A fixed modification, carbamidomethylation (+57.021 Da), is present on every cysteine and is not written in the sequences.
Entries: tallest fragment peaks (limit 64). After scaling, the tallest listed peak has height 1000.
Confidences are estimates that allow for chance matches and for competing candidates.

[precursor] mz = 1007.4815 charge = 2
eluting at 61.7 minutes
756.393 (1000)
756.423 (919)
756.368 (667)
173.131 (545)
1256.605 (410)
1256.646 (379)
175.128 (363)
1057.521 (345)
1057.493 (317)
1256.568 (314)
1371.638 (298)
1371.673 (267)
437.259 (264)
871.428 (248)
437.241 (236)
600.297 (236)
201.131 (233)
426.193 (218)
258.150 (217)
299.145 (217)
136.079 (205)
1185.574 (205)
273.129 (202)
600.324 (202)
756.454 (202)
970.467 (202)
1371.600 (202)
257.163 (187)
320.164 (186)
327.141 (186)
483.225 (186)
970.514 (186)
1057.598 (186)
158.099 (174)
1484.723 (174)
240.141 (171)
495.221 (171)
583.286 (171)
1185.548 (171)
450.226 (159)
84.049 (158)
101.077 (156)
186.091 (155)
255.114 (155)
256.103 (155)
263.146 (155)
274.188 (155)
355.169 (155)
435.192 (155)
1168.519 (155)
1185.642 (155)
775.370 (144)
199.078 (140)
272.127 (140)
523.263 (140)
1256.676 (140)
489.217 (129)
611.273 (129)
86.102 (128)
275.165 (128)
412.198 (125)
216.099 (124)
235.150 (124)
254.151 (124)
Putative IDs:
1) TVGQSGLDAQSVDGVYYVR - 99%
Mods: none; Calculated monoisotopic mass: 2012.9803 Da; Precursor mass error: -15.8 ppm; Intensity explained: 39%; Bonds covered: 13 of 18; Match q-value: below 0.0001; Precursor neutral mass: 2012.948 Da
Assignments: {"y2+": 274.19, "y3+": 437.26, "y4+": 600.32, "y6+": 756.39, "y7+": 871.43, "y8+": 970.51, "y9+": 1057.52, "y10+": 1185.57, "y11+": 1256.65, "y12+": 1371.64, "y13+": 1484.72, "b2+": 201.13, "b3+": 258.15, "y2-NH3+": 257.16, "y4-NH3+": 583.29, "y10-NH3+": 1168.52, "b3-H2O+": 240.14, "a2+": 173.13, "internal VDG": 272.13, "internal GVY": 320.16, "internal DGVY": 435.19, "internal GVYY": 483.23}

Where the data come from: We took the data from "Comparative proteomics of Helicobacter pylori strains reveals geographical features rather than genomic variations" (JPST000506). Sample details: organism: Helicobacter pylori. The digesting enzyme was trypsin.